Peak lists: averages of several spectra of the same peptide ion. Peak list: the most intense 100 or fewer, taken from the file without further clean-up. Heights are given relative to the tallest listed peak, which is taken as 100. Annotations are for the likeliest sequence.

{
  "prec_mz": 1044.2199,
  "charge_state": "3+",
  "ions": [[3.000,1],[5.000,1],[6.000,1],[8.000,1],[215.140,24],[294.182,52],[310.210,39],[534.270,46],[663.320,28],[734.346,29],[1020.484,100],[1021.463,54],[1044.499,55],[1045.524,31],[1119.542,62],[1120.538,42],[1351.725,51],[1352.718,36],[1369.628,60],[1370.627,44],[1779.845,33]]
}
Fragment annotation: 534.270: y5+, 663.320: y6+ +E, 734.346: y7+ +A, 1020.484: y10+ +GQT, 1119.542: y11+ +V, 1369.628: y13+ +SY, 1779.845: y17+, 215.140: b2+ +LT, 1351.725: b12+, 310.210: b3-H2O+, 1120.538: y11+ isotope, 1352.718: b12+ isotope, 1370.627: y13+ isotope
Possible peptides:
#1 LTIEPSVKNQQLPLTVSYVGQTAEGAQMK - good
Elemental formula: C137H228N36O45S | Share of listed intensity explained: 76% | Backbone bonds with an ion: 8 of 28 | Taxon: Escherichia coli | Order not shown by the fragments: L1-T2, I3-L12, P13-V16, S17-Y18, G20-T22, G25-K29

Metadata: Species sampled: Escherichia coli. MS2 fragmentation method: HCD.